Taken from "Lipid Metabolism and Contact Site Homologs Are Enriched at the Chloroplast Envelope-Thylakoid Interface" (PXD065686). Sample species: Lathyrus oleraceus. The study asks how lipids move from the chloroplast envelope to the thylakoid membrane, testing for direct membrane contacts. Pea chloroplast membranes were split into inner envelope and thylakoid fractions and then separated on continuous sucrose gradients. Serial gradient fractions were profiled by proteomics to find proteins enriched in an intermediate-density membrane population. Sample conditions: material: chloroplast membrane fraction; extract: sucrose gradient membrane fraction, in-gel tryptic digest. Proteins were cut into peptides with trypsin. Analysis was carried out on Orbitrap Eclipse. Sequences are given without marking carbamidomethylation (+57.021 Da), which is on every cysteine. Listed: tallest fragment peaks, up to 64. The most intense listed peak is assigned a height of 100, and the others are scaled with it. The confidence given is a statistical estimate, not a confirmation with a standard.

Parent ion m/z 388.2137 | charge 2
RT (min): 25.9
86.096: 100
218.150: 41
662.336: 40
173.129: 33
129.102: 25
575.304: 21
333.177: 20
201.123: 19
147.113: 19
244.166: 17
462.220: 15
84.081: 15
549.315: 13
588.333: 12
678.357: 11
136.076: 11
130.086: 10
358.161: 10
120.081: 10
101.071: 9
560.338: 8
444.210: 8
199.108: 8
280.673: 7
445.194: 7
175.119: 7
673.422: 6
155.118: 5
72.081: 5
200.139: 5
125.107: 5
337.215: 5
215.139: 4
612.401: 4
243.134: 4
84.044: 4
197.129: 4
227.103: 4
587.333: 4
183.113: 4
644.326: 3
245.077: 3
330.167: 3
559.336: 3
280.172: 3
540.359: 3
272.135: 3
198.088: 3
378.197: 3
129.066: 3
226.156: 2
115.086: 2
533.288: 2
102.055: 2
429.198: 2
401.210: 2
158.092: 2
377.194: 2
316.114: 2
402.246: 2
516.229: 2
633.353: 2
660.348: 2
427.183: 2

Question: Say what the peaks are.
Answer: 147.113 = y1 +K, 218.150 = y2 +A, 333.177 = y3 +D, 462.220 = y4 +E, 575.304 = y5 +L, 662.336 = y6 +S, 201.123 = b2 +LS, 129.102 = y1-H2O, 130.086 = y1-NH3, 200.139 = y2-H2O, 444.210 = y4-H2O, 445.194 = y4-NH3, 644.326 = y6-H2O, 183.113 = b2-H2O, 173.129 = a2, 215.139 = internal-LE-CO, 243.134 = internal-LE, 245.077 = internal-ED, 316.114 = internal-EDA, 330.167 = internal-SLE, 358.161 = internal-LED, 429.198 = internal-LEDA, 84.044 = immonium E-H2O, 84.081 = immonium K-NH3, 86.096 = immonium L/I, 102.055 = immonium E

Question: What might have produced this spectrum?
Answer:
1) LSLEDAK - 90%